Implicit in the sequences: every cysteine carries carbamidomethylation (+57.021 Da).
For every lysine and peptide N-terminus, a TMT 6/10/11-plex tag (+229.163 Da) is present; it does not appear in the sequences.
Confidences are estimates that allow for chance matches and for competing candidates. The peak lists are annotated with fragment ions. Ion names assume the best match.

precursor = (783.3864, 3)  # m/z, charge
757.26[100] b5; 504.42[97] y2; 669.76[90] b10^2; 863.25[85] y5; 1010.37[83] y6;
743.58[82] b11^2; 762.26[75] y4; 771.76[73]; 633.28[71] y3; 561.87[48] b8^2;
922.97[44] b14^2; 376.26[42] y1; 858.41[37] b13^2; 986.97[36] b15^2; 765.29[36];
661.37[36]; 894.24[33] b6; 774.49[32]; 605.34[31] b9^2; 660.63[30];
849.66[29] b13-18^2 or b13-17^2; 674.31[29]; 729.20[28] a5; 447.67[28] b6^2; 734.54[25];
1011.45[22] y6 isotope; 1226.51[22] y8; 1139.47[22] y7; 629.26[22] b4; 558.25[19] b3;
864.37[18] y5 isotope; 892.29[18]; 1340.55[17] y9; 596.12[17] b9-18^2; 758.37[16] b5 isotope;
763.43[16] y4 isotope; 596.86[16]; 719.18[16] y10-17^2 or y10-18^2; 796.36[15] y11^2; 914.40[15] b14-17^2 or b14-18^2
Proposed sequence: EAQAQHNNSEFTEEQK
Probability correct: 0.99
Modified residues: only the fixed ones
Elemental formula: C93[13C]8H156N26[15N]2O36
Theoretical neutral mass: 2347.1446 Da
Error: -3.1 ppm
Intensity explained: 81%
Cleavages seen: 13 of 15
Protein's organism: Homo sapiens
Precursor neutral mass: 2347.137 Da

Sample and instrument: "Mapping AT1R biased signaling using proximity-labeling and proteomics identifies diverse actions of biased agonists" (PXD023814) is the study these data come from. Sample from Homo sapiens. Recorded for this sample: material: cells (streptavidin-enriched proximity-labeled proteins); genotype: doxycycline-inducible AT1R-APEX overexpression; extract: biotin-streptavidin enrichment; method: TMT multiplexed labeling, Orbitrap. Proteolytic enzyme: trypsin. Precursor fragmentation: CID. Low-resolution MS/MS; allow 0.5 m/z on fragment masses.